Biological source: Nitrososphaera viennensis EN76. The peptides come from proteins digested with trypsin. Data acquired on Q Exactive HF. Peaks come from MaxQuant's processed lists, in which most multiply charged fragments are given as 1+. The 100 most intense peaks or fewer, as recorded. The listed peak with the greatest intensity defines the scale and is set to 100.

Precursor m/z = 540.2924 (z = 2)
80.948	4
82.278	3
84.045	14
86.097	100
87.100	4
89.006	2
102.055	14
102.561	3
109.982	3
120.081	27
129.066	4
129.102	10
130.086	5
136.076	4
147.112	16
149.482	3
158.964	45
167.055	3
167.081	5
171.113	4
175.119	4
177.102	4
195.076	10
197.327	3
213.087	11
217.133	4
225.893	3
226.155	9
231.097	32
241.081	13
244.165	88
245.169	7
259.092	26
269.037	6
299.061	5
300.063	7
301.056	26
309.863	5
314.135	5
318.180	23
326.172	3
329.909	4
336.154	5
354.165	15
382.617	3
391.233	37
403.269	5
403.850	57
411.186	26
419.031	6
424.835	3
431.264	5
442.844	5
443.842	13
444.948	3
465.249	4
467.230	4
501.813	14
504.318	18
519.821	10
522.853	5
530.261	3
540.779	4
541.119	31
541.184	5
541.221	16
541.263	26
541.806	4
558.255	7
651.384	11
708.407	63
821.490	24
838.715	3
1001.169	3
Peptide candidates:
1. EELGFIFPK: secure
Precursor mass error: +0.3 ppm
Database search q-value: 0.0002
From protein: Amino acid ABC transporter substrate binding protein (NVIE_007240, A0A060HHB6)
Residues: 226-234
Organism: Nitrososphaera viennensis
Marked peaks:
m/z 147.112: y1
m/z 244.165: y2
m/z 391.233: y3
m/z 504.318: y4
m/z 651.384: y5
m/z 708.407: y6
m/z 821.490: y7
m/z 259.092: b2
m/z 129.102: y1-H2O
m/z 130.086: y1-NH3
m/z 226.155: y2-H2O
m/z 241.081: b2-H2O
m/z 354.165: b3-H2O
m/z 411.186: b4-H2O
m/z 558.255: b5-H2O
m/z 102.055: a1
m/z 231.097: a2
m/z 171.113: LG internal
m/z 318.180: LGF internal
m/z 431.264: LGFI internal
m/z 465.249: GFIF internal
m/z 84.045: imm(E-H2O)
m/z 86.097: imm(L/I)
m/z 120.081: imm(F)
m/z 87.100: imm(L/I) M+1
m/z 245.169: y2 M+1